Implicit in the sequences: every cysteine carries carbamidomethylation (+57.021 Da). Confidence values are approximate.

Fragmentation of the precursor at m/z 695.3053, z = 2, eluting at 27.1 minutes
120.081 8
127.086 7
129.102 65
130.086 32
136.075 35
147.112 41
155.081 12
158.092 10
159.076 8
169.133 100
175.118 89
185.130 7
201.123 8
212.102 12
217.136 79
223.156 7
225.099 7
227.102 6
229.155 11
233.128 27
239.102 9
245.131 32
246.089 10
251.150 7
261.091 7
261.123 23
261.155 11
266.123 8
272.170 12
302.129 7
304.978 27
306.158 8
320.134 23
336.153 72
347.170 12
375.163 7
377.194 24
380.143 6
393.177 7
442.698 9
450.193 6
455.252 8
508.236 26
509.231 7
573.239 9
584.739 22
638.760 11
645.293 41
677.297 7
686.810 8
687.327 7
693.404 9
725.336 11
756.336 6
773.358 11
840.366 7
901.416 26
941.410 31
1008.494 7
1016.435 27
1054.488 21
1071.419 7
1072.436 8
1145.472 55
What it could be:
* LMEDQQHMAMR | very strong, 99%
Modified residues: none | Bond coverage: 10 of 10 | Protein match: MHC class II regulatory factor RFX1 (Rfx1, P48377) | Protein positions: 505-515 | Order not fixed by the main ion series: none
What each peak is:
y1+	175.118
a2+	217.136
y9+	1145.472
y5+	645.293
b2+	245.131
y8+	1016.435
y4+	508.236
y7+	901.416
y3+	377.194
y6+	773.358
y10++	638.760
y1-NH3+	158.092
y7-NH3++	442.698
y9++	573.239
y2+	306.158
y6-NH3+	756.336

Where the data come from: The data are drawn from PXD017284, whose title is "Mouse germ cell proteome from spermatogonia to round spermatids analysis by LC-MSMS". The sample is from Mus musculus. Sample conditions: material: male germ cells; fraction: fraction 1. Digestion: trypsin. The fragmentation method was HCD, and the measurements were made on Q Exactive HF.